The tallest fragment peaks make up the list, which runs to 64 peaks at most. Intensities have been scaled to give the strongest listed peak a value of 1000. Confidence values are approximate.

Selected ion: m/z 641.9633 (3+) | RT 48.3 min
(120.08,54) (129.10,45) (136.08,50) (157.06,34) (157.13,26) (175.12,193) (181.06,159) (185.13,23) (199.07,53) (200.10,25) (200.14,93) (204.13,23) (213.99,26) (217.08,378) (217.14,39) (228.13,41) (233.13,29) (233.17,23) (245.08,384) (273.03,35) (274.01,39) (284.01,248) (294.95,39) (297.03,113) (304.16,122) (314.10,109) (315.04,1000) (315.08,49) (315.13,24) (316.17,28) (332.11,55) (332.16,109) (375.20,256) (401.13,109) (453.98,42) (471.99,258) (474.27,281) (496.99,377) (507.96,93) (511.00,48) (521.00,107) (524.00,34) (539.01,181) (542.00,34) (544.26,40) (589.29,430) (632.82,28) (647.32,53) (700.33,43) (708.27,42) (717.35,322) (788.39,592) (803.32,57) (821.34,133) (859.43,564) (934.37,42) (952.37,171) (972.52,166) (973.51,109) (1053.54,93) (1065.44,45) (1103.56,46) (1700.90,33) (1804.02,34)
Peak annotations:
m/z 136.08: imm. Y
m/z 157.13: LA-CO internal
m/z 175.12: y1
m/z 185.13: LA internal
m/z 200.10: AQ internal
m/z 217.08: a2
m/z 245.08: b2
m/z 304.16: y2
m/z 314.10: b3-H2O
m/z 315.13: AQD internal
m/z 316.17: AML internal
m/z 332.11: b3
m/z 332.16: PYA internal
m/z 375.20: y3
m/z 401.13: b4-H2O
m/z 474.27: y4
m/z 589.29: y5
m/z 647.32: PYAAML internal
m/z 700.33: y6-NH3
m/z 717.35: y6
m/z 788.39: y7
m/z 803.32: b8-H2O
m/z 821.34: b8
m/z 859.43: y8
m/z 934.37: b9-H2O
m/z 952.37: b9
m/z 972.52: y9
m/z 1103.56: y10
What it could be:
- DESSPYAAMLAAQDVAQ[Deamidated]R: 99%
Modifications: deamidation on Q17 | Molecular formula: C80H126N22O31S | Mass error: +0.0 ppm | Protein match: Small ribosomal subunit protein uS11 (RPS14, P62263) | Organism: Homo sapiens | Observed mass: 1922.868 Da

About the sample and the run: Material from Homo sapiens was analysed. The peptides result from digestion with trypsin. Fragmentation type: HCD.